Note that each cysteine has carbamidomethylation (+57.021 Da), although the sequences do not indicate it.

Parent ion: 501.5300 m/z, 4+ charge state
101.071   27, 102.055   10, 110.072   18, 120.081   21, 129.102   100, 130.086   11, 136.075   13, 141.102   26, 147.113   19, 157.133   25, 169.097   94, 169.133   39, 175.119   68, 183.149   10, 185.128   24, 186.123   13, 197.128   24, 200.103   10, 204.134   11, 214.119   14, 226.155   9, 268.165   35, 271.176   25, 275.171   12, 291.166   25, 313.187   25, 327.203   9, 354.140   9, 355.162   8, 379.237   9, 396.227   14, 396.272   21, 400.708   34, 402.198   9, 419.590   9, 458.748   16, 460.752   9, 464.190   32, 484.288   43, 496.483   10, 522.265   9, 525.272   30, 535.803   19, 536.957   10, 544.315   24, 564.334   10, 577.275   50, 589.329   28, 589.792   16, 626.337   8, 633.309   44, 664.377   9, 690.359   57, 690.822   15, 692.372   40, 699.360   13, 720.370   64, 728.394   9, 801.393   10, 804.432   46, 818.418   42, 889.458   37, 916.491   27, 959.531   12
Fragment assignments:
- 101.071: immonium Q
- 110.072: immonium H
- 129.102: y1-H2O+
- 130.086: y1-NH3+
- 147.113: y1+
- 186.123: y2-H2O+
- 204.134: y2+
- 226.155: b2+
- 268.165: int(PAV)
- 291.166: y3+
- 354.140: int(TDH)
- 379.237: b4-NH3+
- 402.198: y4-NH3+
- 458.748: y9++
- 535.803: b10-NH3++
- 544.315: b10++
- 589.329: y6+
- 690.359: y13-H2O++
- 692.372: int(PLKTDH)
- 699.360: y13++
- 720.370: y7+
- 804.432: y15++
- 916.491: y9+
Candidates, best first:
#1 KPAVPLKTDHPVMGIQSGK (fairly high)
Error: -6.2 ppm | Explained intensity: 40% | Bonds covered: 9 of 18 | Species: Homo sapiens | Neutral mass: 2002.091 Da

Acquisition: Organism of origin: Homo sapiens. The sample: material: ejaculated spermatozoa. Cleaved with trypsin. Ions fragmented via HCD.